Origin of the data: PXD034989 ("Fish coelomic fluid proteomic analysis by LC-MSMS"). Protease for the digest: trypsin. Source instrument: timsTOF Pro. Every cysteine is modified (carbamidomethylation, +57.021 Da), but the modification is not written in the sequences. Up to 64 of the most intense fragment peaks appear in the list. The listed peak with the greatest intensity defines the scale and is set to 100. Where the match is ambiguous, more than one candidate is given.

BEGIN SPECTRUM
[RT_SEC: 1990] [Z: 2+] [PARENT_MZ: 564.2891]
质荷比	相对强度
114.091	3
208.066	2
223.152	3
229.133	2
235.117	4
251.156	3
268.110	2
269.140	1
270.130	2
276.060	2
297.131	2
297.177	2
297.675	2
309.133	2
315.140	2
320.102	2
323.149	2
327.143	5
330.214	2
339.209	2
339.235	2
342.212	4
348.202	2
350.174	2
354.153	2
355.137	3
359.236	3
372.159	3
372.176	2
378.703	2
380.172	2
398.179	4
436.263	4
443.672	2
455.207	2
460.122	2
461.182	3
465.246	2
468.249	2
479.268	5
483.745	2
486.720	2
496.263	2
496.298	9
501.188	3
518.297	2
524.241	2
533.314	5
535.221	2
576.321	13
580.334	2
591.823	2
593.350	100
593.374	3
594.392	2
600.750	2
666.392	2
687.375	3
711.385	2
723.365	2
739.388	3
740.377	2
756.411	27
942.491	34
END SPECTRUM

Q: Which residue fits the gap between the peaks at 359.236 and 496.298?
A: The spacing comes out at 137.062. That corresponds to histidine (H), residue mass 137.059.

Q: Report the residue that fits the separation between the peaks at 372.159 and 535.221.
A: It works out to 163.062, which fits tyrosine (Y) (residue mass 163.063).

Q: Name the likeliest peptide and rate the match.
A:
1. GQWYPHLAR (0.99)

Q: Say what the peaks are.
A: y5 (593.350), y7 (942.491), y6 (756.411), y5-NH3 (576.321), y4 (496.298), y4-NH3 (479.268), int. YPH (398.179), int. PH (235.117), y3-NH3 (342.212), y3 (359.236), b3 (372.159), b3-NH3 (355.137), y6-NH3 (739.388), y5(2+) (297.177), b4 (535.221), int. PHL (348.202), y2-NH3 (229.133), b3-H2O (354.153), y6(2+) (378.703)

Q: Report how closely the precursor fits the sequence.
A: That is an error of -3.2 ppm, since the calculated m/z is 564.2909.

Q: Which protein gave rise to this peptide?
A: ferroxidase (LOC113108424, A0A6P6Q2S3, Carassius auratus), residues 1825 to 1833 (not unique: other genes encoding it, 25).

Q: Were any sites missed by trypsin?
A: No, none.